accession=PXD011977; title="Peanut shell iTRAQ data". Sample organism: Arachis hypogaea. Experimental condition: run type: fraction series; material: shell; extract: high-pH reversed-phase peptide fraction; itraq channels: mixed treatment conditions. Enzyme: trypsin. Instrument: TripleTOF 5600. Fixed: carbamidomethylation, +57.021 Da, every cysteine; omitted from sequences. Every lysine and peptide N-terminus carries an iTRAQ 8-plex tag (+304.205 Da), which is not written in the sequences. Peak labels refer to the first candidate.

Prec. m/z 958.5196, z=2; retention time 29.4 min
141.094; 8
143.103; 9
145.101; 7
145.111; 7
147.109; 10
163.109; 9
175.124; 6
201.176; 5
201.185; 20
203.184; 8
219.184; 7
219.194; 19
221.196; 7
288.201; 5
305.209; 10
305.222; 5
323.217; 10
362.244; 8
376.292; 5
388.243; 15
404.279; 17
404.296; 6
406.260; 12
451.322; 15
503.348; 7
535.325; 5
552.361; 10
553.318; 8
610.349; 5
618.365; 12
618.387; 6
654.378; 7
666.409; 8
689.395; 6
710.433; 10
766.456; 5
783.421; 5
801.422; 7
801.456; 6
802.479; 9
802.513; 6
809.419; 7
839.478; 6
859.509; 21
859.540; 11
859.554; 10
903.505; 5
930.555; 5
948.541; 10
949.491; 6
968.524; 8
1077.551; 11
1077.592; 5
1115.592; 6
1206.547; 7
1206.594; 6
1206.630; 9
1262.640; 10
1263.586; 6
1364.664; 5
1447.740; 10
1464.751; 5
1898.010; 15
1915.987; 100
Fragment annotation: y1 = 451.322; y2 = 552.361; y4 = 710.433; y5 = 839.478; y6 = 968.524; y7 = 1115.592; y8 = 1262.640; b1 = 406.260; b2 = 553.318; b3 = 654.378; b4 = 801.456; b6 = 1077.551; b7 = 1206.594; b9 = 1364.664; b2-H2O = 535.325; b4-H2O = 783.421
Sequences that fit:
1. TFTFFEEGTTK (confidence 0.99)
Molecular formula: C75[13C]14H134N18[15N]2O26
Share of listed intensity explained: 20%
Cleavages seen: 9 of 10
Taxon: Arachis hypogaea